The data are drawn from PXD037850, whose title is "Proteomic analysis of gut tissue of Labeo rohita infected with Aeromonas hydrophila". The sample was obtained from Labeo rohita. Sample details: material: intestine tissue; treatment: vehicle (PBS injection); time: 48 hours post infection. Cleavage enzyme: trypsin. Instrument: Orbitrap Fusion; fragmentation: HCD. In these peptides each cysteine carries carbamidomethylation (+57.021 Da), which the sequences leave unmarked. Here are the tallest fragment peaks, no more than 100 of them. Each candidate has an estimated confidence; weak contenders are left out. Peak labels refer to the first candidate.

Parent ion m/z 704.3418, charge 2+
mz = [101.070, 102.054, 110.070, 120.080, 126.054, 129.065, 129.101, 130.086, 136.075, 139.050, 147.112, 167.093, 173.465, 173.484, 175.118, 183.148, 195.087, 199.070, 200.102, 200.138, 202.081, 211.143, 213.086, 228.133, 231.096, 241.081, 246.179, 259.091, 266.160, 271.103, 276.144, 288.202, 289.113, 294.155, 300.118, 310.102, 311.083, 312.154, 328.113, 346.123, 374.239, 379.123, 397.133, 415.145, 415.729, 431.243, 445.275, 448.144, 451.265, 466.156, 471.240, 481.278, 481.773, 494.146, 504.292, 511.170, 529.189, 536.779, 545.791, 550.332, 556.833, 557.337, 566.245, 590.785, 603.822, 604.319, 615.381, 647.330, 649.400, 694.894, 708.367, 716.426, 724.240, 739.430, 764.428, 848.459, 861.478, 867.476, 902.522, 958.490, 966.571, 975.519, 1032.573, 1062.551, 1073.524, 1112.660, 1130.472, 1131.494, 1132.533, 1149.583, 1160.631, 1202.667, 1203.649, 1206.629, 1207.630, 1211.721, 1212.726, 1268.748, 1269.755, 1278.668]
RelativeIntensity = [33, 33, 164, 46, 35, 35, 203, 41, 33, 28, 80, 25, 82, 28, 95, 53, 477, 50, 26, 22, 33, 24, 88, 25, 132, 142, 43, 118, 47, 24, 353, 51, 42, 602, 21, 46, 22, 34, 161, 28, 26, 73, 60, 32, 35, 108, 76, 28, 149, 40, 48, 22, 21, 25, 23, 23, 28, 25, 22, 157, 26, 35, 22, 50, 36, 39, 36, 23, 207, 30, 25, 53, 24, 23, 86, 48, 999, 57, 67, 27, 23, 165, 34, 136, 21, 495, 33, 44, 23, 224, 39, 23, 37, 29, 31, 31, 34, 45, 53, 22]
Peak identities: 175.12 y1 | 288.20 y2 | 451.27 y3 | 550.33 y4 | 649.40 y5 | 764.43 y6 | 861.48 y7 | 431.24 y7++ | 975.52 y8 | 1062.55 y9 | 1149.58 y10 | 259.09 b2 | 346.12 b3 | 958.49 y8-NH3 | 241.08 b2-H2O | 328.11 b3-H2O | 415.15 b4-H2O | 529.19 b5-H2O | 102.05 a1 | 231.10 a2 | 271.10 int SSN-H2O | 289.11 int SSN | 312.15 int PDV | 136.08 Imm-Y
Proposed peptide: EESSNPDVVYLR
Reliability: near certain, 99%
Lower-ranked matches: -
Chemical formula: C60H94N16O23
Calculated mass: 1406.6678 Da
Backbone bonds with an ion: 10 of 11
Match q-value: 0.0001